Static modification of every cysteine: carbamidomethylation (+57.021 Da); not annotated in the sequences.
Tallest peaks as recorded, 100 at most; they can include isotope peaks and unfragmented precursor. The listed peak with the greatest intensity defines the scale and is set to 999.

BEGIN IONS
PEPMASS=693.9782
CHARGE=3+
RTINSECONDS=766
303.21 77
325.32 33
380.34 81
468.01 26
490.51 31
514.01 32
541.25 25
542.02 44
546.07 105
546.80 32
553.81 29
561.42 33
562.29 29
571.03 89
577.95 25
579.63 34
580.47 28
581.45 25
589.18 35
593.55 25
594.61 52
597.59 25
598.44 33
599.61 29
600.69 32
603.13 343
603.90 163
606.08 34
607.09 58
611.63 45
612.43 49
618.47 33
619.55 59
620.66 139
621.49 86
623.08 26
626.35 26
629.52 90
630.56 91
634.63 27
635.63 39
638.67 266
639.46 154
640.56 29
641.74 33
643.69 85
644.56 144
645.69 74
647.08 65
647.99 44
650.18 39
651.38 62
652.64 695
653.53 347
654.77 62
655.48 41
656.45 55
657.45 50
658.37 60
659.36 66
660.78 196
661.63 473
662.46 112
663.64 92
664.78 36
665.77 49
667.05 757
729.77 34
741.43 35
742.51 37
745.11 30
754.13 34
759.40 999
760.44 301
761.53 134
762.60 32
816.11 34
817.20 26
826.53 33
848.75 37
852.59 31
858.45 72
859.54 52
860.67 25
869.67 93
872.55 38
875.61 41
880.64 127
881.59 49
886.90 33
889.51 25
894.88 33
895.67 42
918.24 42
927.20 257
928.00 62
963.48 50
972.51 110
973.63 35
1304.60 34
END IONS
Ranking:
1. QVDSEHM(+15.99)HQNVPTEEQR, high
Chemical formula: C83H130N28O33S
Monoisotopic mass: 2078.9076 Da
Matched intensity: 36%
Bonds covered: 7 of 16
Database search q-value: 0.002
Neutral mass: 2078.913 Da
Matched peaks: 303.21 = y2 | 561.42 = y4 | 759.40 = y6 | 380.34 = y6++ | 858.45 = y7 | 972.51 = y8 | 869.67 = y14++ | 927.20 = y15++ | 661.63 = b11++ | 652.64 = b11-H2O++ | 880.64 = b15-H2O++ | 603.13 = b10-H2O++ or b10-NH3++ | 973.63 = y8 13C

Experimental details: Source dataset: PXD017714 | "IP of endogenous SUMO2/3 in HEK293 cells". Source organism: Homo sapiens. Conditions of this sample: strain: HEK293 Flp-In T-REx; material: cells; genotype: tetracycline-inducible BirA*-glucocorticoid receptor (wild type GR); treatment: vehicle (ethanol); time: 2 h; temperature: 37 °C (no heat shock); extract: SUMO2/3 immunoprecipitation. Cleaved with trypsin. Instrument used: LTQ Orbitrap Elite. Fragmentation used: CID. Expect fragment mass errors of up to 0.5 m/z.